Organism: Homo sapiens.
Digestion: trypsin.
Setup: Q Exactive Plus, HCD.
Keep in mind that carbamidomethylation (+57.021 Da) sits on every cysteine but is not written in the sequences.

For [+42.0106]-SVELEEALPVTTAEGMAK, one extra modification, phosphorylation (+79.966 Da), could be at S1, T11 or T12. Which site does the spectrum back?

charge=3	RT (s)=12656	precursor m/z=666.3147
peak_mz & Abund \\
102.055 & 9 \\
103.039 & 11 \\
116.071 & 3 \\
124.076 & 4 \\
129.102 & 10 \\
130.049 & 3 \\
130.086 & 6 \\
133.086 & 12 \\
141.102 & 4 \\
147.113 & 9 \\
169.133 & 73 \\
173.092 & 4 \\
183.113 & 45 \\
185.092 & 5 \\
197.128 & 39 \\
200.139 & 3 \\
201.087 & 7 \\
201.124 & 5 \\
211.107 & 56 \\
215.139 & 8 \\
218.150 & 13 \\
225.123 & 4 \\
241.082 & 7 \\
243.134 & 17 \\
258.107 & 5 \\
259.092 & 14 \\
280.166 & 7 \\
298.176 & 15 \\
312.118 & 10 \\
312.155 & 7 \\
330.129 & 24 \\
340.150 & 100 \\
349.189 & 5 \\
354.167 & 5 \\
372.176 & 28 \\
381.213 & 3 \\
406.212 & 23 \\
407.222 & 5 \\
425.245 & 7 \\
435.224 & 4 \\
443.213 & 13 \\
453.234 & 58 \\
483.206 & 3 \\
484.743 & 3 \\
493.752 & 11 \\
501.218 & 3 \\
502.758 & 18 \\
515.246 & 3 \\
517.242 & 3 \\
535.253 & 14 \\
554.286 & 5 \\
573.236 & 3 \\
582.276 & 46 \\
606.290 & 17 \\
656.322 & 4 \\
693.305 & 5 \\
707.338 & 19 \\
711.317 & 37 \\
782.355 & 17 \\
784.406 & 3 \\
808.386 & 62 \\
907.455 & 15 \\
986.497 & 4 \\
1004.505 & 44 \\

What is seen for y10^2 at 502.758, y8 at 808.386 and y10 at 1004.505 fits S1 and does not fit T11. y7 at 707.338, y8 at 808.386 and y10 at 1004.505 will fit S1 but will not fit T12. The modification is on S1: [+42.0106]-S[+79.9663]VELEEALPVTTAEGMAK.

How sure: 0.99
Annotation: y1 = 147.113; y2 = 218.150; y3 = 349.189; y4 = 406.212; y5 = 535.253; y6 = 606.290; y7 = 707.338; y8 = 808.386; y9 = 907.455; y10 = 1004.505; y10^2 = 502.758; y1-H2O = 129.102; y1-NH3 = 130.086; y2-H2O = 200.139; y2-NH3 = 201.124; y5-H2O = 517.242; y10-H2O = 986.497; y10-H2O^2 = 493.752; b2-H3PO4 = 211.107; b3-H3PO4 = 340.150; b4-H3PO4 = 453.234; b5-H3PO4 = 582.276; b6-H3PO4 = 711.317; b7-H3PO4 = 782.355; int. PV-CO = 169.133; int. TA = 173.092; int. PV = 197.128; int. EA = 201.087; int. EL-CO = 215.139; int. EL-H2O = 225.123; int. EE-H2O = 241.082; int. EL = 243.134; int. AEG = 258.107; int. EE = 259.092; int. PVT-H2O = 280.166; int. PVT = 298.176; int. EEA-H2O = 312.118; int. EEA = 330.129; int. ELE-H2O = 354.167; int. ELE = 372.176; int. LEEA = 443.213; int. ELEE = 501.218; imm(E) = 102.055